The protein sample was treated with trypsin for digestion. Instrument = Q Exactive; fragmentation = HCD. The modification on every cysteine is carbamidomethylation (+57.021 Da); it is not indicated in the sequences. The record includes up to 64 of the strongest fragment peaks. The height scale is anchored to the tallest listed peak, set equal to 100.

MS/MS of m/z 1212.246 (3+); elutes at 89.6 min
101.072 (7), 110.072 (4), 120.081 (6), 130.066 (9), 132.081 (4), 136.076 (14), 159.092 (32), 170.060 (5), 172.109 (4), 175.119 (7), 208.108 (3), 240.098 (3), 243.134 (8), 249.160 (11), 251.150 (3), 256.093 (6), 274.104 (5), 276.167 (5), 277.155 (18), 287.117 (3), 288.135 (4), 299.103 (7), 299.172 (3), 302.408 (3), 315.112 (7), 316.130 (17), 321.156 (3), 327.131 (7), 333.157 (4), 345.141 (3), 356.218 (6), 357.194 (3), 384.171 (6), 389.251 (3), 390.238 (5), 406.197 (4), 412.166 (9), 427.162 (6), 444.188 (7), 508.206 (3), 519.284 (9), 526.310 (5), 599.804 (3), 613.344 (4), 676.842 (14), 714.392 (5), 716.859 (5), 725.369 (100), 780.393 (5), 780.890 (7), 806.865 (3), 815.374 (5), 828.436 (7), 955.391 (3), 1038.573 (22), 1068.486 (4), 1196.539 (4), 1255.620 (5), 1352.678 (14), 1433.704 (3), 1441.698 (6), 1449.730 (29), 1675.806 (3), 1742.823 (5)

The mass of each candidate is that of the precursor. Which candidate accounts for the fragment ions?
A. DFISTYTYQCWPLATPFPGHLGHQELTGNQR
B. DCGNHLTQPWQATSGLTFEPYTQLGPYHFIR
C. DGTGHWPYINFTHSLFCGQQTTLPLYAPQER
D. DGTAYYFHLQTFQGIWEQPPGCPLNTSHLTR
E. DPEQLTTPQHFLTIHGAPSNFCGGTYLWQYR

Choice D (DGTAYYFHLQTFQGIWEQPPGCPLNTSHLTR). Matched b and y ions per candidate: 1 for A, 1 for B, 2 for C, 22 for D and 1 for E.

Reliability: secure
Peak labels:
101.072 → imm(Q)
110.072 → imm(H)
120.081 → imm(F)
136.076 → imm(Y)
159.092 → imm(W)
175.119 → y(1)
251.150 → internal HL
256.093 → b(3)-H2O
274.104 → b(3)
276.167 → y(2)
288.135 → internal WE-CO
299.172 → internal QGI
315.112 → internal PGC
316.130 → internal WE
327.131 → b(4)-H2O
333.157 → internal FQG
345.141 → b(4)
357.194 → internal GIW
389.251 → y(3)
412.166 → internal PPGC
444.188 → internal WEQ
508.206 → b(5)
526.310 → y(4)
599.804 → y(10)²⁺
613.344 → y(5)
676.842 → y(12)²⁺
714.392 → y(6)
716.859 → y(13)-NH3²⁺
725.369 → y(13)²⁺
780.393 → y(14)-H2O²⁺
780.890 → y(14)-NH3²⁺
806.865 → b(14)-NH3²⁺
815.374 → b(14)²⁺
828.436 → y(7)
955.391 → b(8)
1038.573 → y(9)
1068.486 → b(9)
1196.539 → b(10)
1255.620 → y(11)
1352.678 → y(12)
1449.730 → y(13)
1742.823 → b(15)